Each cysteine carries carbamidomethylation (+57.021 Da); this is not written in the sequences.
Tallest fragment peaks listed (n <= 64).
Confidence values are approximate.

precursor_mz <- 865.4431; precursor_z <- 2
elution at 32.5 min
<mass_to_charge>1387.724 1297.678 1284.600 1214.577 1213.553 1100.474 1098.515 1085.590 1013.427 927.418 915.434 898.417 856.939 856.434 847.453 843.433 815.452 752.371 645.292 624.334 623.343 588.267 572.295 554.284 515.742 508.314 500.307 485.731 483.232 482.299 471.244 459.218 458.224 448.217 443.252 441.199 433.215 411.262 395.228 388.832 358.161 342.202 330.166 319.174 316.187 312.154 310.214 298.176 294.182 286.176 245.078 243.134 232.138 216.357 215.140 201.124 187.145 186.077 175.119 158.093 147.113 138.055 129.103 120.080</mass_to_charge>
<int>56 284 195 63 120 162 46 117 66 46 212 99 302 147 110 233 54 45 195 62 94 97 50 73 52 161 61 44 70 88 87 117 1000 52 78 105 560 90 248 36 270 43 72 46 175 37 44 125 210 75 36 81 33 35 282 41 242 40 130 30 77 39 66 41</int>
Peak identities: 158.093 = y1-NH3 | 175.119 = y1 | 187.145 = a2 | 201.124 = int. LS | 215.140 = b2 | 232.138 = y2 | 286.176 = int. TIA | 298.176 = b3-H2O | 316.187 = b3 | 319.174 = y3 | 411.262 = b4-H2O | 433.215 = y4 | 458.224 = y9++ | 482.299 = b5-H2O | 483.232 = int. RPDN | 500.307 = b5 | 515.742 = y10++ | 645.292 = y6 | 815.452 = b8 | 856.434 = precursor-H2O++ | 856.939 = precursor-NH3++ | 898.417 = y9-NH3 | 915.434 = y9 | 1013.427 = y10-NH3 | 1085.590 = b11 | 1100.474 = y11-NH3 | 1213.553 = y12-NH3 | 1284.600 = y13-NH3 | 1297.678 = b13
ID: TLTIALSDGGRPDNSGR
Confidence in the match: high, 90%
Runners-up: none close
Calculated monoisotopic mass: 1728.8755 Da | Error: -2.2 ppm | Cleavages seen: 10 of 16 | Precursor neutral mass: 1728.872 Da

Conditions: Apparently 1 µg total protein injected on a Q Exactive with a 12 cm column at room temperature; acetic acid may have been used in extraction. Proteolysis was carried out with trypsin. Fragment ions were generated by HCD.